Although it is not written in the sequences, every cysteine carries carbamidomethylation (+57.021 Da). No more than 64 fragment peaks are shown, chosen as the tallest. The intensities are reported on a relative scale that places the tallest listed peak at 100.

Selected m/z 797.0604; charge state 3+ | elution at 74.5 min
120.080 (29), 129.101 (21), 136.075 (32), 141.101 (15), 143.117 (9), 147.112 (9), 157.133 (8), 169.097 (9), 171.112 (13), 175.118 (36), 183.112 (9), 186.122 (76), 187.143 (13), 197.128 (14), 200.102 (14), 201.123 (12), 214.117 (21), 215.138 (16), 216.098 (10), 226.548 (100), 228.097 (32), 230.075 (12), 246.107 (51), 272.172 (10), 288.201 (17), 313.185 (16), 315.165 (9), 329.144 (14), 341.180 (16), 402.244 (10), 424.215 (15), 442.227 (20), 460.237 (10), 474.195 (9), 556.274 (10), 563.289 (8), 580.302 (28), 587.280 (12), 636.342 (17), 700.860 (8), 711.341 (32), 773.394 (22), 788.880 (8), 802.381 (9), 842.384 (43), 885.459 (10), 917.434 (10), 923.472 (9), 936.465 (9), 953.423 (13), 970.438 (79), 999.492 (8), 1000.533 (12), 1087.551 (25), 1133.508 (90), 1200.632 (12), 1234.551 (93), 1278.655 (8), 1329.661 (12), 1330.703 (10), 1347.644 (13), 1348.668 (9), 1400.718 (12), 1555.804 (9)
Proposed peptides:
1) NVDNLSQAM(ox)AELSNLHAYNLR (98%)
Molecular formula: C100H161N31O35S
Monoisotopic mass: 2388.1492 Da
Mass error: +4.3 ppm
Explained intensity: 31%
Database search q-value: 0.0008
Measured neutral mass: 2388.159 Da
Labelled peaks:
  136.075 Y immonium
  175.118 y1
  186.122 a2
  214.117 b2
  288.201 y2
  315.165 internal-NLS
  329.144 b3
  402.244 y3
  442.227 internal-VDNL
  556.274 b5
  636.342 y5
  700.860 y12²⁺
  773.394 y6
  842.384 b8
  917.434 y16²⁺
  1000.533 y8
  1087.551 y9
  1200.632 y10
  1329.661 y11
  1400.718 y12

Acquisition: Conditions of this sample: material: tomb wall material. Enzymatic digestion was performed using trypsin. The instrument was Orbitrap Exploris 480.